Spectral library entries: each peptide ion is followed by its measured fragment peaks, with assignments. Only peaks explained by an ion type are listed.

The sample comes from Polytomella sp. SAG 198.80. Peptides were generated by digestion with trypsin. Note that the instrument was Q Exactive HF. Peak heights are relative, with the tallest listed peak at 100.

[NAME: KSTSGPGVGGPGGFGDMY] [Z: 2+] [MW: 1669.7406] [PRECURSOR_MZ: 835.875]
| peak_mz | Int. | ion |
| :-: | :-: | :-: |
| 104.053 | 3 | immonium M |
| 120.081 | 4 | immonium F |
| 136.075 | 4 | immonium Y |
| 155.081 | 1 | int. GP |
| 182.081 | 2 | y(1) |
| 199.107 | 2 | b(2)-17 |
| 205.096 | 1 | int. GF |
| 212.103 | 3 | int. GPG |
| 219.079 | 2 | int. DM-28 |
| 247.074 | 2 | int. DM |
| 254.150 | 2 | int. PGV |
| 269.123 | 2 | int. GGPG |
| 304.095 | 3 | int. GDM |
| 313.120 | 5 | y(2) |
| 320.122 | 9 | int. FGD |
| 368.191 | 3 | int. PGVGG |
| 377.145 | 3 | int. GFGD |
| 386.203 | 3 | b(9)(2+) |
| 416.195 | 3 | int. PGGFG |
| 461.234 | 4 | b(5) |
| 511.753 | 4 | b(13)-17(2+) |
| 531.216 | 33 | int. PGGFGD |
| 597.302 | 4 | b(7)-18 |
| 632.236 | 5 | y(5) |
| 686.379 | 15 | a(8) |
| 696.361 | 10 | b(8)-18 |
| 714.377 | 61 | b(8) |
| 771.389 | 15 | b(9) |
| 828.423 | 37 | b(10) |
| 843.326 | 18 | y(8) |
| 882.340 | 8 | y(9)-18 |
| 982.493 | 25 | b(12) |
| 1021.496 | 12 | b(13)-18 |
| 1039.511 | 66 | b(13) |
| 1186.566 | 20 | b(14) |
| 1358.620 | 100 | b(16) |
ID confidence: confident, 99%

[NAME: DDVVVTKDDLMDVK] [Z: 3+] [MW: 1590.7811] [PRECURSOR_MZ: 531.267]
| peak_mz | Int. | ion |
| :-: | :-: | :-: |
| 129.102 | 45 | y(1)-18 |
| 130.086 | 13 | y(1)-17 |
| 147.112 | 32 | y(1) |
| 203.066 | 10 | a(2) |
| 231.061 | 21 | b(2) |
| 246.181 | 32 | y(2) |
| 330.129 | 12 | b(3) |
| 344.146 | 9 | int. DDL |
| 492.246 | 12 | y(4) |
| 523.756 | 82 | y(9)-18(2+) |
| 582.295 | 33 | y(10)(2+) |
| 720.356 | 28 | y(6) |
| 730.353 | 79 | y(13)-17(2+) |
| 835.381 | 91 | y(7) |
| 963.472 | 55 | y(8) |
| 1064.532 | 100 | y(9) |
ID confidence: confident, 99%

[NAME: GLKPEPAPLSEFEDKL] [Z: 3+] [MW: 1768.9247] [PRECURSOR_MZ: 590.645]
| peak_mz | Int. | ion |
| :-: | :-: | :-: |
| 120.080 | 3 | immonium F |
| 143.117 | 2 | a(2) |
| 171.111 | 1 | b(2) |
| 260.195 | 5 | y(2) |
| 280.163 | 2 | int. PLS-18 |
| 298.174 | 2 | int. PLS |
| 312.153 | 3 | int. LSE-18 |
| 330.165 | 2 | int. LSE |
| 346.134 | 1 | int. SEF-18 |
| 355.196 | 3 | int. KPE |
| 364.148 | 3 | int. SEF |
| 373.170 | 2 | int. EDK |
| 375.221 | 6 | y(3) |
| 392.143 | 7 | int. FED |
| 395.191 | 11 | int. PEPA |
| 395.725 | 3 | b(8)(2+) |
| 427.217 | 4 | int. PLSE |
| 452.247 | 2 | int. KPEP |
| 486.255 | 6 | y(4)-18 |
| 504.258 | 15 | y(4) |
| 525.300 | 60 | b(5) |
| 539.275 | 9 | y(9)(2+) |
| 551.787 | 4 | b(11)-17(2+) |
| 651.330 | 24 | y(5) |
| 675.376 | 15 | b(7)-18 |
| 693.388 | 100 | b(7) |
| 780.370 | 10 | y(6) |
| 867.404 | 65 | y(7) |
| 980.482 | 24 | y(8) |
| 1077.532 | 36 | y(9) |
ID confidence: confident, 99%

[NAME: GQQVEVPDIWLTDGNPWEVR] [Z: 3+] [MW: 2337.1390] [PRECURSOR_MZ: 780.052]
| peak_mz | Int. | ion |
| :-: | :-: | :-: |
| 159.091 | 5 | immonium W |
| 175.118 | 2 | y(1) |
| 186.087 | 2 | b(2) |
| 201.122 | 1 | int. VE-28 |
| 213.086 | 3 | int. PD |
| 229.117 | 2 | int. VE |
| 274.187 | 3 | y(2) |
| 297.117 | 2 | b(3)-17 |
| 300.170 | 1 | int. IW |
| 314.144 | 4 | b(3) |
| 326.170 | 5 | int. EVP |
| 357.175 | 1 | int. QVE |
| 396.187 | 1 | b(4)-17 |
| 403.230 | 1 | y(3) |
| 413.211 | 2 | b(4) |
| 512.249 | 8 | int. PDIW |
| 542.249 | 4 | b(5) |
| 589.307 | 2 | y(4) |
| 623.308 | 5 | b(6)-18 |
| 625.330 | 3 | int. PDIWL |
| 641.319 | 4 | b(6) |
| 686.359 | 27 | y(5) |
| 800.395 | 8 | y(6) |
| 857.424 | 53 | y(7) |
| 948.465 | 5 | b(9)-18 |
| 972.448 | 38 | y(8) |
| 1055.480 | 7 | y(9)-18 |
| 1073.497 | 100 | y(9) |
| 1168.577 | 13 | y(10)-18 |
| 1186.580 | 52 | y(10) |
| 1355.629 | 7 | y(11)-17 |
| 1372.658 | 27 | y(11) |
| 1697.810 | 13 | y(14) |
ID confidence: confident, 99%

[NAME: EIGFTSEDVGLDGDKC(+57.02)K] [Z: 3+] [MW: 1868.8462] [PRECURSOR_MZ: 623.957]
| peak_mz | Int. | ion |
| :-: | :-: | :-: |
| 120.081 | 13 | immonium F |
| 129.102 | 3 | y(1)-18 |
| 147.113 | 1 | y(1) |
| 171.077 | 1 | int. TS-18 |
| 177.102 | 6 | int. GF-28 |
| 189.087 | 2 | int. TS |
| 205.097 | 4 | int. GF |
| 215.139 | 14 | a(2) |
| 217.081 | 2 | int. SE |
| 225.123 | 3 | b(2)-18 |
| 243.134 | 2 | b(2) |
| 282.145 | 1 | b(3)-18 |
| 307.144 | 5 | y(2) |
| 332.109 | 7 | int. SED |
| 433.157 | 6 | int. TSED |
| 435.239 | 9 | y(3) |
| 446.712 | 2 | y(8)(2+) |
| 496.249 | 3 | y(9)(2+) |
| 530.265 | 3 | b(5)-18 |
| 553.764 | 3 | y(10)(2+) |
| 607.286 | 26 | y(5) |
| 661.796 | 9 | y(12)(2+) |
| 722.311 | 30 | y(6) |
| 835.399 | 13 | y(7) |
| 874.416 | 8 | y(8)-18 |
| 892.418 | 100 | y(8) |
| 991.481 | 26 | y(9) |
| 1106.505 | 38 | y(10) |
| 1235.541 | 16 | y(11) |
| 1322.589 | 29 | y(12) |
ID confidence: confident, 99%